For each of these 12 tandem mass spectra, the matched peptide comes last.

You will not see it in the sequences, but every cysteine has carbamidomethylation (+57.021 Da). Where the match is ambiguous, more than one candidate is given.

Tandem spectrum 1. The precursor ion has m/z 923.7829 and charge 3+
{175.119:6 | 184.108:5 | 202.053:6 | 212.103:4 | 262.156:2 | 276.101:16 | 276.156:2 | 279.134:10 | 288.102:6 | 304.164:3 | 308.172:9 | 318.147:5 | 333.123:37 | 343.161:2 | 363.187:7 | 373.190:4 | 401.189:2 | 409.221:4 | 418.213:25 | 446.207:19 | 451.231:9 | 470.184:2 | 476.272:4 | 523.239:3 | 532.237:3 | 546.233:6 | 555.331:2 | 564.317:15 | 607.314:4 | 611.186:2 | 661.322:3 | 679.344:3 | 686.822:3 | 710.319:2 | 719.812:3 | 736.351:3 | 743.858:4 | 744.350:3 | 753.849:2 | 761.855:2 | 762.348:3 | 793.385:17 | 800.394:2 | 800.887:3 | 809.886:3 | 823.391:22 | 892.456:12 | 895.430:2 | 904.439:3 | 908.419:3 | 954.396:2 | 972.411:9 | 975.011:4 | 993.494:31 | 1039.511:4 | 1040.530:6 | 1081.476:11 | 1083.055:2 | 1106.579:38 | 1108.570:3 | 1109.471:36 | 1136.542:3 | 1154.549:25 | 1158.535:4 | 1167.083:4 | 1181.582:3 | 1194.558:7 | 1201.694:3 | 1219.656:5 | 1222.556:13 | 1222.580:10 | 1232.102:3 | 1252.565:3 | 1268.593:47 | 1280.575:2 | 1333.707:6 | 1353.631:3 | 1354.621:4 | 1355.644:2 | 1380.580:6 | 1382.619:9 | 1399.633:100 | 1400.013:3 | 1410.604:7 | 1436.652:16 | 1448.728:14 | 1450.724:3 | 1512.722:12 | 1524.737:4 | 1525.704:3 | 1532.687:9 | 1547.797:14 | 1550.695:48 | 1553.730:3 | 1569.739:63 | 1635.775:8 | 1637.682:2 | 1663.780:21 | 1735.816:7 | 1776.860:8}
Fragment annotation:
- 276.156: y2 +EK
- 363.187: y3 +S
- 476.272: y4 +L
- 607.314: y5 +M
- 304.164: y5²⁺
- 736.351: y6 +E
- 823.391: y7 +S
- 993.494: y9 +AV
- 1106.579: y10 +L
- 1219.656: y11 +I
- 1333.707: y12 +N
- 1448.728: y13 +D
- 1547.797: y14 +V
- 308.172: b3 +IGH
- 409.221: b4 +T
- 972.411: b9
- 1109.471: b10 +H
- 1222.556: b11 +I
- 661.322: b12²⁺ +V
- 1436.652: b13 +D
- 1550.695: b14 +N
- 1663.780: b15 +I
- 1776.860: b16 +L
- 904.439: y8-H2O
- 908.419: b9-CH4SO
- 954.396: b9-H2O
- 546.233: b10-H2O²⁺
- 1532.687: b14-H2O
- 1081.476: a10
- 1194.558: a11
- 1635.775: a15
- 343.161: internal DNI
Interpretation: IGHTGM(+15.99)ETEHIVDNILAVSEMLSEK - secure
Modifications: oxidation on M6
Error: -3.3 ppm
Share of listed intensity explained: 38%
Bonds covered: 16 of 24
Measured neutral mass: 2768.327 Da

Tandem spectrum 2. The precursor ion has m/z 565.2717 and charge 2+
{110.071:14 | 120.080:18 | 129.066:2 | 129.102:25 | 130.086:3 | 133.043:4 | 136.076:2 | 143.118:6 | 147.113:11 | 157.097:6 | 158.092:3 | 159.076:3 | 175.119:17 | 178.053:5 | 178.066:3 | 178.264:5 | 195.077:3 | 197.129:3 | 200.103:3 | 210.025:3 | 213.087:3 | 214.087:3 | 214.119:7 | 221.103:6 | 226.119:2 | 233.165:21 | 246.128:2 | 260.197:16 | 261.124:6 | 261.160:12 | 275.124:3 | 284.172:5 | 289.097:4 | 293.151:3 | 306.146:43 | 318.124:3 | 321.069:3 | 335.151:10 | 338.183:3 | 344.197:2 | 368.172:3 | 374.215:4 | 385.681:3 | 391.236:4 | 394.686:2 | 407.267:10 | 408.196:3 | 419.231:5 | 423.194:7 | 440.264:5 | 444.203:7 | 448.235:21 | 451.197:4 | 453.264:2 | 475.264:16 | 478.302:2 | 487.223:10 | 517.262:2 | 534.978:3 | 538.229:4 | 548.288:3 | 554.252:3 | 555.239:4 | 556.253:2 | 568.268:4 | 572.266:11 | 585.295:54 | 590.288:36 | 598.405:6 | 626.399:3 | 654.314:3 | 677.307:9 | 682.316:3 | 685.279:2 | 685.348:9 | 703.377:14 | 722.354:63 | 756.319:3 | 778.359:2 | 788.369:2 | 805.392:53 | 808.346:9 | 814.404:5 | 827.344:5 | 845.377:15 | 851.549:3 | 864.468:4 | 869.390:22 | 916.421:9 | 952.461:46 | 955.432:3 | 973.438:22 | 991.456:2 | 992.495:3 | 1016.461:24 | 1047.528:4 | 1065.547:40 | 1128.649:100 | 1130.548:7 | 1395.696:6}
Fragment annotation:
- 175.119: y1 +R
- 335.151: y2 +C
- 448.235: y3 +L
- 585.295: y4 +H
- 293.151: y4²⁺
- 722.354: y5 +H
- 869.390: y6 +M(+15.99)
- 1016.461: y7 +F
- 261.160: b2 +IF
- 408.196: b3 +M(+15.99)
- 682.316: b5 +HH
- 955.432: b7 +LC
- 158.092: y1-NH3
- 318.124: y2-NH3
- 568.268: y4-NH3
- 805.392: y6-CH4SO
- 952.461: y7-CH4SO
- 344.197: b3-CH4SO
- 233.165: a2
- 110.071: Imm-H
- 120.080: Imm-F
- 133.043: Imm-C(cam)
Interpretation: IFM(+15.99)HHLCR - secure
Modifications: oxidation on M3
Error: -2.9 ppm
Share of listed intensity explained: 39%
Bonds covered: 7 of 7
Measured neutral mass: 1128.529 Da

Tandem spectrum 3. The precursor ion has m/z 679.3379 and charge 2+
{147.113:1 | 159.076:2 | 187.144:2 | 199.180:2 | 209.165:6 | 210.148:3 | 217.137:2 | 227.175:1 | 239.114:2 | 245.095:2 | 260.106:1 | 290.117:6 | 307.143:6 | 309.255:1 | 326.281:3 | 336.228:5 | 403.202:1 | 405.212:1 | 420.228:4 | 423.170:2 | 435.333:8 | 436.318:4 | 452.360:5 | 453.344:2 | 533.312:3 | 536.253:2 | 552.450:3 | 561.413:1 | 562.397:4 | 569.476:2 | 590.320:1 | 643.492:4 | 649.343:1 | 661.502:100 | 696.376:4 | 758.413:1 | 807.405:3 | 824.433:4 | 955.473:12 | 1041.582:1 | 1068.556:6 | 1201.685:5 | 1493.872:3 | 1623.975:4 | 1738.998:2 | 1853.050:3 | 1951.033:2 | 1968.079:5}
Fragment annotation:
- 147.113: y1 +K
- 307.143: y2 +C
- 420.228: y3 +L
- 533.312: y4 +L
- 696.376: y5 +Y
- 824.433: y6 +Q
- 955.473: y7 +M
- 1068.556: y8 +L
- 159.076: b2 +TG
- 290.117: b3 +M
- 403.202: b4 +L
- 807.405: y6-NH3
- 405.212: internal QYL
- 423.170: internal MQY
- 536.253: internal LMQY
Interpretation: TGMLMQYLLCK - secure
Modifications: only the fixed ones
Error: +0.6 ppm
Share of listed intensity explained: 23%
Bonds covered: 9 of 10
Measured neutral mass: 1356.661 Da

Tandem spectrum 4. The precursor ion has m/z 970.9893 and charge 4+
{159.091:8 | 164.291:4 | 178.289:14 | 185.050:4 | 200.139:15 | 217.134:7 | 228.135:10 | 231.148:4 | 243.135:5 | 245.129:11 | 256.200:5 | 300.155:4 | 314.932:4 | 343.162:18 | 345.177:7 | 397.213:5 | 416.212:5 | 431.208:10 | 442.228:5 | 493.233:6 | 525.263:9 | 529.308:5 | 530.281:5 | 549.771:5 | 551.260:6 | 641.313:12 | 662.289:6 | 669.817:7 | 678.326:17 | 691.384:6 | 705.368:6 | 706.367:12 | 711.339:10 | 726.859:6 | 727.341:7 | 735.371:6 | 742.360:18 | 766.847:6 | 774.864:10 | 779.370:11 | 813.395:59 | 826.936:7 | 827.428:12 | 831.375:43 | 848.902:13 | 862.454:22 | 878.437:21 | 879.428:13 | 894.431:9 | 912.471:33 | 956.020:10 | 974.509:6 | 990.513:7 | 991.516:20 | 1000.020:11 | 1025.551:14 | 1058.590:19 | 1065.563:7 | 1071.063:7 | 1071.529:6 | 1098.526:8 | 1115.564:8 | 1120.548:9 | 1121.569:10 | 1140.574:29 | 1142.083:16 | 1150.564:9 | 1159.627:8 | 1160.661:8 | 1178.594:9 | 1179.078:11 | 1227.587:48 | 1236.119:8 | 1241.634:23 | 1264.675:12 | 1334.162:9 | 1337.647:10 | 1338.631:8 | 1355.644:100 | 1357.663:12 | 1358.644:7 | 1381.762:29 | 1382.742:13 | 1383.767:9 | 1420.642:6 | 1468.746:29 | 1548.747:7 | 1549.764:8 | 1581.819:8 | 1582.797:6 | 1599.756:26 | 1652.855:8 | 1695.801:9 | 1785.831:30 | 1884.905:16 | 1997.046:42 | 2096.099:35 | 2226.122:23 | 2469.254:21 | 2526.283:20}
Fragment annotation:
- 641.313: y6
- 742.360: y7 +T
- 813.395: y8 +A
- 912.471: y9 +V
- 1025.551: y10 +L
- 1140.574: y11 +D
- 1241.634: y12 +T
- 1468.746: y14 +LN
- 1581.819: y15 +L
- 1652.855: y16 +A
- 826.936: y16²⁺
- 862.454: y17²⁺ +A
- 1997.046: y20 +SSV
- 2096.099: y21 +V
- 831.375: b8
- 493.233: b10²⁺ +PG
- 1098.526: b11 +L
- 549.771: b11²⁺
- 1227.587: b12 +E
- 1355.644: b13 +Q
- 678.326: b13²⁺
- 726.859: b14²⁺ +P
- 1599.756: b15 +F
- 1785.831: b16 +W
- 1884.905: b17 +V
- 1150.564: b22²⁺
- 2526.283: b24 +LL
- 990.513: b28³⁺
- 1337.647: b13-H2O
- 1338.631: b13-NH3
- 669.817: b13-NH3²⁺
- 200.139: internal LN-CO
- 217.134: internal PF-CO
- 228.135: internal LN
- 243.135: internal LE
- 245.129: internal PF
- 300.155: internal GLE
- 345.177: internal SSVA
- 431.208: internal PFW
- 530.281: internal PFWV
- 159.091: Imm-W
Interpretation: EAHGLHGEPGLEQPFWVSSVAALLNTDLVATGSHNAR - secure
Modifications: none
Error: -0.3 ppm
Share of listed intensity explained: 58%
Bonds covered: 21 of 36
Measured neutral mass: 3879.928 Da

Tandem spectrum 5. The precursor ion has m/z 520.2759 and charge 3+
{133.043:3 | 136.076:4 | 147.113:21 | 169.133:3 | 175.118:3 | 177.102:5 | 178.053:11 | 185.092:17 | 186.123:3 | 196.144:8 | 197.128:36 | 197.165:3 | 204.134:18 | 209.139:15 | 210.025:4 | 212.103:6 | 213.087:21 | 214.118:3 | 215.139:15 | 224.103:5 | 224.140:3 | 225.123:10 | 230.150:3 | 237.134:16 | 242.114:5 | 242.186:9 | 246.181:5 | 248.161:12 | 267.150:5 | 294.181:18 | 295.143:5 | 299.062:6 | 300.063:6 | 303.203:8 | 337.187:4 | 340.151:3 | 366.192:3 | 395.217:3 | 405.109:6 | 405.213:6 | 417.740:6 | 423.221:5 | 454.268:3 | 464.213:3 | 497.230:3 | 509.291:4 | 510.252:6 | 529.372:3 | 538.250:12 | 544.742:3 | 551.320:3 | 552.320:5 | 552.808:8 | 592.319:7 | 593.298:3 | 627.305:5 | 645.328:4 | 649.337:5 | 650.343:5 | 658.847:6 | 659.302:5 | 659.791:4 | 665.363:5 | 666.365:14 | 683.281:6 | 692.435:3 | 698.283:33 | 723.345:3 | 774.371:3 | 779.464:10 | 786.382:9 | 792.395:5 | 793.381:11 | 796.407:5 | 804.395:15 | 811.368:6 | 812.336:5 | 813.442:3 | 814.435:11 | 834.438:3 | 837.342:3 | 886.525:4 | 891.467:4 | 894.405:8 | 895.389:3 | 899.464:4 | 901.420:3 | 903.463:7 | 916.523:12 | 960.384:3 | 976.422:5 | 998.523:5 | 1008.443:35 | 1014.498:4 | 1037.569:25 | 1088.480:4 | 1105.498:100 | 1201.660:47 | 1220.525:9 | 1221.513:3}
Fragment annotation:
- 147.113: y1 +K
- 204.134: y2 +G
- 303.203: y3 +V
- 529.372: y5 +LL
- 692.435: y6 +Y
- 779.464: y7 +S
- 916.523: y8 +H
- 509.291: y9²⁺ +T
- 552.808: y10²⁺ +S
- 1201.660: y11 +P
- 658.847: y12²⁺ +D
- 186.123: y2-H2O
- 225.123: b2-H2O
- 340.151: b3-H2O
- 215.139: a2
- 136.076: Imm-Y
Interpretation: EIDPSTHSYLLVGK - secure
Modifications: none
Error: +1.3 ppm
Share of listed intensity explained: 20%
Bonds covered: 11 of 13
Measured neutral mass: 1557.806 Da

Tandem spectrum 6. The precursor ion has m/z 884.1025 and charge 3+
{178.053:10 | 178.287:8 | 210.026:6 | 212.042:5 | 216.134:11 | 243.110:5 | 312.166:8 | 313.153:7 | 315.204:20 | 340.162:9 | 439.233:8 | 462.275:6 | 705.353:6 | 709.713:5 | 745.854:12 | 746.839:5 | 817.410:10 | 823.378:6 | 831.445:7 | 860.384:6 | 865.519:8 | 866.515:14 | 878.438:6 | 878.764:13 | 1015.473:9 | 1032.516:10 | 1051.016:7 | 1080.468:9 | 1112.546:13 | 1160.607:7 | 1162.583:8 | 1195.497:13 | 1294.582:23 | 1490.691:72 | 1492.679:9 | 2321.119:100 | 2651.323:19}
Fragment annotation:
- 315.204: y3 +PAK
- 462.275: y4 +F
- 823.378: y7 +NSC
- 1080.468: y9 +QE
- 1195.497: y10 +D
- 1294.582: y11 +V
- 1490.691: y13 +PV
- 745.854: y13²⁺
- 1112.546: y19²⁺
- 2321.119: y20 +P
- 1032.516: b9
- 1160.607: b10 +K
- 312.166: b3-H2O
- 313.153: b3-NH3
- 1015.473: b9-NH3
- 878.438: precursor-NH3³⁺
- 216.134: internal SK
- 243.110: internal NQ
- 340.162: internal PNQ
- 439.233: internal PNQV
Interpretation: NSKPNQVTYKPVVDQENSCFPAK - probable
Modifications: only the fixed ones
Error: -0.0 ppm
Share of listed intensity explained: 71%
Bonds covered: 10 of 22
Measured neutral mass: 2649.286 Da

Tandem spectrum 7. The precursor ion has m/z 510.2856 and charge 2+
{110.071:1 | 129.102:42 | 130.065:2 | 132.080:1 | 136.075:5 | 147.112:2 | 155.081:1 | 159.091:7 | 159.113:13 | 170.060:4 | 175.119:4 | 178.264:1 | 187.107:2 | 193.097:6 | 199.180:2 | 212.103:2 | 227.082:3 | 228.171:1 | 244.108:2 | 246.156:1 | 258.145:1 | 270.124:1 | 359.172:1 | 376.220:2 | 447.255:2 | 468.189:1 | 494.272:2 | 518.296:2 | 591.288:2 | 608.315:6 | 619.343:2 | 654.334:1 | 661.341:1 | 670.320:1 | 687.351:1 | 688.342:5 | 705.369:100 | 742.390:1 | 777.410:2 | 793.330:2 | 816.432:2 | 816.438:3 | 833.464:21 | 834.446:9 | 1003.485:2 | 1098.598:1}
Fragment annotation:
- 175.119: y1 +R
- 246.156: y2 +A
- 494.272: y4 +FT
- 608.315: y5 +N
- 705.369: y6 +P
- 833.464: y7 +K
- 187.107: b2 +SV
- 591.288: y5-NH3
- 687.351: y6-H2O
- 688.342: y6-NH3
- 816.438: y7-NH3
- 159.113: a2
- 212.103: internal PN
- 228.171: internal VK
- 359.172: internal PNF
Interpretation: SVKPNFTAR - secure
Modifications: none
Error: +0.7 ppm
Share of listed intensity explained: 59%
Bonds covered: 6 of 8
Measured neutral mass: 1018.557 Da

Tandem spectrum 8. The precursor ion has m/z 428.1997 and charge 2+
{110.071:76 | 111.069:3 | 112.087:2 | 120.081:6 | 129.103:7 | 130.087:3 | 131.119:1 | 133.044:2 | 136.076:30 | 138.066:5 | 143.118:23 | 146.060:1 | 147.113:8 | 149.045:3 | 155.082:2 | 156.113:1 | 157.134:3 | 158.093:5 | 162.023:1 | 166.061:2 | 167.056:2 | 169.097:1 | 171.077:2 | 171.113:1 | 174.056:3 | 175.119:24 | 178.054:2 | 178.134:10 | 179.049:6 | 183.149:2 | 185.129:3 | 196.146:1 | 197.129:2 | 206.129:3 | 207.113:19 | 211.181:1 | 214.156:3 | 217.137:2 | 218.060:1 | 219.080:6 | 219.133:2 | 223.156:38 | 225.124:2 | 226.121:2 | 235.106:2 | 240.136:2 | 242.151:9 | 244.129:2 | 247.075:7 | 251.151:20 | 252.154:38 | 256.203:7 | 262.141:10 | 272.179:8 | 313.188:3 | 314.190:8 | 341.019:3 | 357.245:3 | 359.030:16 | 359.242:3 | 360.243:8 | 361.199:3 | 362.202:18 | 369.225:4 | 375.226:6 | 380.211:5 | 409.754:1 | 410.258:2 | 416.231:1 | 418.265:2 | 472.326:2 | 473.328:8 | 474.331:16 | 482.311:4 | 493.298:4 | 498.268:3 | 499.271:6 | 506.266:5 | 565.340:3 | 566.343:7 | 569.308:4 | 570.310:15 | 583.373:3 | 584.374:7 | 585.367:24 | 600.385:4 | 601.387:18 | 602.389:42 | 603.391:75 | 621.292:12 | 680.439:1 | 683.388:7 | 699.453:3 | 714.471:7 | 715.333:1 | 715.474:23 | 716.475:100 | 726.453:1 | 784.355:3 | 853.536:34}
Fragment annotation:
- 147.113: y1 +K
- 262.141: y2 +D
- 375.226: y3 +L
- 506.266: y4 +M
- 621.292: y5 +D
- 784.355: y6 +Y
- 235.106: b2 +AY
- 129.103: y1-H2O
- 130.087: y1-NH3
- 244.129: y2-H2O
- 207.113: a2
- 136.076: Imm-Y
Interpretation: AYDMLDK - probable
Modifications: none
Error: +0.5 ppm
Share of listed intensity explained: 11%
Bonds covered: 6 of 6
Measured neutral mass: 854.385 Da

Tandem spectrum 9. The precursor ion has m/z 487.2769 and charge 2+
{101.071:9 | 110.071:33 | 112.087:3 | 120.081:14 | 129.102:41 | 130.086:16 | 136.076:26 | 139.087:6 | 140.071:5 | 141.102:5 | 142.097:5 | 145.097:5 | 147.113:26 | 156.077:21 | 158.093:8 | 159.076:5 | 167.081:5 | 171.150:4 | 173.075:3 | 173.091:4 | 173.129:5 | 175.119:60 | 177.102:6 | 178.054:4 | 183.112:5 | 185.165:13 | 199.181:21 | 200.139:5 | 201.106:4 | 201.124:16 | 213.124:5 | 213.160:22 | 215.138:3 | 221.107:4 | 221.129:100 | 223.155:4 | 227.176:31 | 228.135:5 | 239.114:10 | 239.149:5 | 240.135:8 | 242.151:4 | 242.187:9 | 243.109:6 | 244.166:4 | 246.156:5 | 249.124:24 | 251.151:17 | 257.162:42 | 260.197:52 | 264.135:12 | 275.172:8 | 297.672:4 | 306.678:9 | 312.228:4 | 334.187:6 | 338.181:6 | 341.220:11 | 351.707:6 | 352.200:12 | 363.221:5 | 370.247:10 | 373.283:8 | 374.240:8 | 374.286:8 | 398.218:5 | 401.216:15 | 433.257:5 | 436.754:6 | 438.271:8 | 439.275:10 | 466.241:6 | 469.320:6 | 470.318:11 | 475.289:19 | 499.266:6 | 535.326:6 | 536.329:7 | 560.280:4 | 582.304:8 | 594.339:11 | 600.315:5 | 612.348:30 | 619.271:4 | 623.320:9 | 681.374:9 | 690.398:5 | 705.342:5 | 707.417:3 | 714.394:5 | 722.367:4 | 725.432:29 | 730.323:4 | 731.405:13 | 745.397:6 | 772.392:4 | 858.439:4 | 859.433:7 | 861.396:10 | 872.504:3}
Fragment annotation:
- 147.113: y1 +K
- 275.172: y2 +Q
- 374.240: y3 +V
- 475.289: y4 +T
- 612.348: y5 +H
- 306.678: y5²⁺
- 725.432: y6 +L
- 363.221: y6²⁺
- 872.504: y7 +F
- 436.754: y7²⁺
- 249.124: b2 +TF
- 499.266: b4 +LH
- 600.315: b5 +T
- 129.102: y1-H2O
- 130.086: y1-NH3
- 257.162: y2-H2O
- 594.339: y5-H2O
- 297.672: y5-H2O²⁺
- 707.417: y6-H2O
- 582.304: b5-H2O
- 681.374: b6-H2O
- 221.129: a2
- 334.187: internal LHT-H2O
- 338.181: internal HTV
- 352.200: internal LHT
- 398.218: internal FLH
- 466.241: internal HTVQ
- 101.071: Imm-Q
- 110.071: Imm-H
- 120.081: Imm-F
Interpretation: TFLHTVQK - secure
Modifications: none
Error: -0.0 ppm
Share of listed intensity explained: 44%
Bonds covered: 7 of 7
Measured neutral mass: 972.539 Da

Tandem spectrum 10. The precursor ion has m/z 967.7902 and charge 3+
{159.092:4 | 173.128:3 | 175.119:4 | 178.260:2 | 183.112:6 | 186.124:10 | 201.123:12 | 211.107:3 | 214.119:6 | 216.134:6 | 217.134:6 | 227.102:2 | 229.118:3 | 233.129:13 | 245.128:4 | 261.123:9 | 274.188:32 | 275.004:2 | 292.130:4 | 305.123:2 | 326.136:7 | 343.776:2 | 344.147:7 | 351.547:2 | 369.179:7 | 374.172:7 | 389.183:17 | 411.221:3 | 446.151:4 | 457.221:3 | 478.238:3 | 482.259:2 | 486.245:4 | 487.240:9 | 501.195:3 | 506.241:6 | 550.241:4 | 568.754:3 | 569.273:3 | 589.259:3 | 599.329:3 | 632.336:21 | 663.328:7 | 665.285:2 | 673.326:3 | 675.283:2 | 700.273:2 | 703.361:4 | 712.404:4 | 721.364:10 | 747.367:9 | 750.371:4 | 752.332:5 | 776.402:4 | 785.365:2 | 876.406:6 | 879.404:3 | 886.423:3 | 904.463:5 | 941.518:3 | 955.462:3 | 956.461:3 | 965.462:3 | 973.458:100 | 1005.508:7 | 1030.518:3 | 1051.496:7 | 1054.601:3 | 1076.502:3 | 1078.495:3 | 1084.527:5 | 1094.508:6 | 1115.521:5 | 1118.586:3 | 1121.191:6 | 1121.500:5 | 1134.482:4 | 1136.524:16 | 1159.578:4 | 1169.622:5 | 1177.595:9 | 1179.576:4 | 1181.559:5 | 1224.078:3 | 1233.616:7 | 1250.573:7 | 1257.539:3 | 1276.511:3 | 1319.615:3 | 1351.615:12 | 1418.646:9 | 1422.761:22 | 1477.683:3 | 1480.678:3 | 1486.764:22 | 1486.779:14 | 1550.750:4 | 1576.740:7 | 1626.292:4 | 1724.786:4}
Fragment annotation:
- 175.119: y1 +R
- 274.188: y2 +V
- 632.336: y6
- 747.367: y7 +D
- 876.406: y8 +E
- 973.458: y9 +P
- 487.240: y9²⁺
- 1136.524: y10 +Y
- 568.754: y10²⁺
- 1250.573: y11 +N
- 1351.615: y12 +T
- 1480.678: y13 +E
- 1724.786: y15 +PF
- 1115.521: y20²⁺
- 1179.576: y21²⁺ +K
- 229.118: b2 +EV
- 344.147: b3 +D
- 457.221: b4 +I
- 1030.518: b10
- 1177.595: b11 +F
- 1550.750: b14 +PFE
- 955.462: y9-H2O
- 211.107: b2-H2O
- 326.136: b3-H2O
- 956.461: b9-NH3
- 1159.578: b11-H2O
- 201.123: a2
- 216.134: internal SK
- 217.134: internal FP-CO
- 227.102: internal PE
- 233.129: internal YP-CO
- 245.128: internal FP
- 261.123: internal YP
- 374.172: internal PFE
- 506.241: internal PGFGF
- 589.259: internal PFETN
- 752.332: internal PFETNY
Interpretation: EVDISKPGFGFPFETNYPEDSGVDVR - secure
Modifications: none
Error: -0.6 ppm
Share of listed intensity explained: 53%
Bonds covered: 17 of 25
Measured neutral mass: 2900.349 Da

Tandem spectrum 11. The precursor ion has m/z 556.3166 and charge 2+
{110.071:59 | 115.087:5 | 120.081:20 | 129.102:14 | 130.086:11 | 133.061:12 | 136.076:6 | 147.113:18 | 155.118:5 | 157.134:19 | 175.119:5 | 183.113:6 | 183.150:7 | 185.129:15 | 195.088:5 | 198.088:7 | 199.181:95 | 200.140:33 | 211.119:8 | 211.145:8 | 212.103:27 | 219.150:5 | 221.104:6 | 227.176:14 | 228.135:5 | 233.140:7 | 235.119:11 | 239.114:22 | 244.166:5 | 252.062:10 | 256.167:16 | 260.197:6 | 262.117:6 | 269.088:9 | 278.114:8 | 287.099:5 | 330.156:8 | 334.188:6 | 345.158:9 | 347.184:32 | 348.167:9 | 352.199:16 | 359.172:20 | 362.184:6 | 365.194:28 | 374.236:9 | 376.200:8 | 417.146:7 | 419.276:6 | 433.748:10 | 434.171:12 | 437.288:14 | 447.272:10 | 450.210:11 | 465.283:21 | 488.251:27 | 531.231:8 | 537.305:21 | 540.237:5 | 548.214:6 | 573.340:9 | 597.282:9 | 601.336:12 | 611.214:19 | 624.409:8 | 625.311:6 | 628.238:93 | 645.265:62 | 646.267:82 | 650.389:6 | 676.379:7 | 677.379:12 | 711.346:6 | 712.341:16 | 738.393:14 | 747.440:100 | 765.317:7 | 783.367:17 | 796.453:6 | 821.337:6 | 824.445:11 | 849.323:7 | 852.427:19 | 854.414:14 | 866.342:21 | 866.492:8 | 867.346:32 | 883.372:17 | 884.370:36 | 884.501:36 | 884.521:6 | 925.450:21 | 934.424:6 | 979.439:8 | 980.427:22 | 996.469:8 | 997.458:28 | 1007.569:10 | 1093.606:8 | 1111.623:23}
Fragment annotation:
- 147.113: y1 +K
- 260.197: y2 +I
- 374.236: y3 +N
- 537.305: y4 +Y
- 650.389: y5 +I
- 747.440: y6 +P
- 884.501: y7 +H
- 228.135: b2 +NI
- 365.194: b3 +H
- 738.393: b6 +PIY
- 129.102: y1-H2O
- 130.086: y1-NH3
- 347.184: b3-H2O
- 348.167: b3-NH3
- 200.140: a2
- 1111.623: precursor
- 488.251: internal PIYN
- 601.336: internal PIYNI
- 110.071: Imm-H
- 136.076: Imm-Y
Interpretation: NIHPIYNIK - secure
Modifications: none
Error: +0.1 ppm
Share of listed intensity explained: 28%
Bonds covered: 7 of 8
Measured neutral mass: 1110.619 Da

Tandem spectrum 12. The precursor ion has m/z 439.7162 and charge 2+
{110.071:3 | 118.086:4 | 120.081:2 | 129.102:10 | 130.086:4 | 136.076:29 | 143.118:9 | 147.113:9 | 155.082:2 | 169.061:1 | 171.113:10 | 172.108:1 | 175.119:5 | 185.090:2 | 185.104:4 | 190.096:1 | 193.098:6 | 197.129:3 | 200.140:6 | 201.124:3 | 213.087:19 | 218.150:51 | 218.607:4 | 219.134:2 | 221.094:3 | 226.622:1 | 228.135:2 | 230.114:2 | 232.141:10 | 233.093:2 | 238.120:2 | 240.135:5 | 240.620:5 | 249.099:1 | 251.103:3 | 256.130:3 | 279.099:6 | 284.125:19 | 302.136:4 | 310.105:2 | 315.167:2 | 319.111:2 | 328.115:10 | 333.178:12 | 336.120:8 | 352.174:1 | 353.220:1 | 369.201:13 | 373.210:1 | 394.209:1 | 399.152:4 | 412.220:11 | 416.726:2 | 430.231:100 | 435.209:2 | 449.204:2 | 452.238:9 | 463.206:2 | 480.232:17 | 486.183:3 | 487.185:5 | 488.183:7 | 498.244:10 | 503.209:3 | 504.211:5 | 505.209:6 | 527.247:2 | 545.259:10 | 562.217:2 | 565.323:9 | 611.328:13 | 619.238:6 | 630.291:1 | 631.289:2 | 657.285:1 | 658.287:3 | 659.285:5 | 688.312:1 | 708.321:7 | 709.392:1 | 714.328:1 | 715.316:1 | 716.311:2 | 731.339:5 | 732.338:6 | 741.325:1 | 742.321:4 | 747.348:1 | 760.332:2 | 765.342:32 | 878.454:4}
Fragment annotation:
- 147.113: y1 +K
- 218.150: y2 +A
- 333.178: y3 +D
- 430.231: y4 +P
- 545.259: y5 +D
- 708.321: y6 +Y
- 765.342: y7 +G
- 171.113: b2 +LG
- 449.204: b4 +YD
- 129.102: y1-H2O
- 130.086: y1-NH3
- 200.140: y2-H2O
- 201.124: y2-NH3
- 315.167: y3-H2O
- 412.220: y4-H2O
- 527.247: y5-H2O
- 143.118: a2
- 193.098: internal GY-CO
- 213.087: internal DP
- 221.094: internal GY
- 251.103: internal YD-CO
- 279.099: internal YD
- 284.125: internal PDA
- 328.115: internal DPD
- 336.120: internal GYD
- 399.152: internal DPDA
- 136.076: Imm-Y
Interpretation: LGYDPDAK - secure
Modifications: none
Error: -0.3 ppm
Share of listed intensity explained: 62%
Bonds covered: 7 of 7
Measured neutral mass: 877.418 Da

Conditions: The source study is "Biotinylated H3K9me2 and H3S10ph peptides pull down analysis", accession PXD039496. The sample was taken from Mus musculus. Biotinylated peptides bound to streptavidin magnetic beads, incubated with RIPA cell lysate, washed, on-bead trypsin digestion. Digestion: trypsin. For these measurements the instrument was Orbitrap Fusion Lumos. Processing: isotope clusters collapsed and converted to charge 1; other peaks left as measured.